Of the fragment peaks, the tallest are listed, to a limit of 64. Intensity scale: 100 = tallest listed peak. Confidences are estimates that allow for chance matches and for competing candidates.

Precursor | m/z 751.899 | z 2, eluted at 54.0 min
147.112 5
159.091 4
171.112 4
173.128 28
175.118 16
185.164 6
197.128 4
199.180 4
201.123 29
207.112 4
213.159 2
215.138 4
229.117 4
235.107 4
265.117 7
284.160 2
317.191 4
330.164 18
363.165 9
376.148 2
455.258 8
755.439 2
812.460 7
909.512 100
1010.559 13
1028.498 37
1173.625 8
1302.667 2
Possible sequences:
#1 SIEYTPGPLLDAAR: 0.99
Modifications: none
Share of listed intensity explained: 73%
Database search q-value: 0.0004
Residues the ladder does not order: S1-I2, P8-D11
Interpreted peaks:
mz,ion
173.128,a2
175.118,y1
201.123,b2
229.117,int LD
265.117,int YT
317.191,y3
330.164,b3
455.258,y9++
755.439,y7
812.460,y8
909.512,y9
1010.559,y10
1173.625,y11
1302.667,y12

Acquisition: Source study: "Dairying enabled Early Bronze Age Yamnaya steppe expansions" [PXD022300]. Sample conditions: organism: Homo sapiens; material: dental calculus (ancient). Enzyme used for proteolysis: trypsin. Spectrometer: Q Exactive HF.